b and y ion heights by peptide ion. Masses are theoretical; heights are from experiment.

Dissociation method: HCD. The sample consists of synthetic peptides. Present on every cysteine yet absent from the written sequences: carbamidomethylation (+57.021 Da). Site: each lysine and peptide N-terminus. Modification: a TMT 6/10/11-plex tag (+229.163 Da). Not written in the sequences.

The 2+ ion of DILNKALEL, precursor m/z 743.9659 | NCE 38
261.145:1.00 (y2)
345.197:91.99 (b1)
458.281:47.00 (b2)
521.837:56.01 (b5++)
557.355:100.00 (b6++)
571.365:32.01 (b3)
613.897:85.01 (b7++)
678.419:96.00 (b8++)
685.408:20.00 (b4)
802.524:12.00 (y5)
916.567:17.00 (y6)
1029.651:17.00 (y7)
1042.666:3.00 (b5)
1113.703:2.00 (b6)
1142.735:11.00 (y8)

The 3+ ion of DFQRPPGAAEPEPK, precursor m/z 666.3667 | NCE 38
237.168:5.00 (y2++)
345.197:25.00 (b1)
350.216:2.00 (y4++)
376.276:14.00 (y1)
388.716:8.00 (b4++)
414.737:2.00 (y5++)
473.328:100.00 (y2)
492.266:13.00 (b2)
514.280:2.00 (b7++)
549.798:4.00 (b8++)
585.317:6.00 (b9++)
602.371:3.00 (y3)
611.337:6.00 (y10++)
620.324:12.00 (b3)
649.838:17.00 (b10++)
698.365:4.00 (b11++)
699.424:25.00 (y4)
762.886:8.00 (b12++)
776.425:5.00 (b4)
826.952:6.00 (y13++)
828.466:2.00 (y5)
899.504:2.00 (y6)
1027.552:2.00 (b7)
1124.615:2.00 (y9)
1169.626:2.00 (b9)
1221.668:3.00 (y10)
1298.669:4.00 (b10)
1524.764:3.00 (b12)

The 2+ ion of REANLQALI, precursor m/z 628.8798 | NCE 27
132.102:2.00 (y1)
245.186:9.00 (y2)
316.223:1.00 (y3)
407.243:2.00 (b5++)
444.282:1.00 (y4)
471.272:27.00 (b6++)
506.790:60.99 (b7++)
515.314:1.00 (b2)
563.333:100.00 (b8++)
700.394:2.00 (b4)
813.478:2.00 (b5)
941.537:5.00 (b6)
1012.574:8.00 (b7)
1125.658:2.00 (b8)

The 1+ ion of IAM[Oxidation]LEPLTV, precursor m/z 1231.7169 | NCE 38
219.134:9.78 (y2)
343.254:76.07 (b1)
414.291:100.00 (b2)
429.271:8.70 (y4)
561.327:48.90 (b3)
674.411:17.40 (b4)
803.453:20.65 (b5)
900.506:2.17 (b6)
1013.590:1.09 (b7)

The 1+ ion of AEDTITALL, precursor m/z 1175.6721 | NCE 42
301.207:18.01 (b1)
430.250:18.01 (b2)
545.277:100.00 (b3)
646.325:37.01 (b4)
759.409:12.00 (b5)
860.456:7.00 (b6)
931.493:1.00 (b7)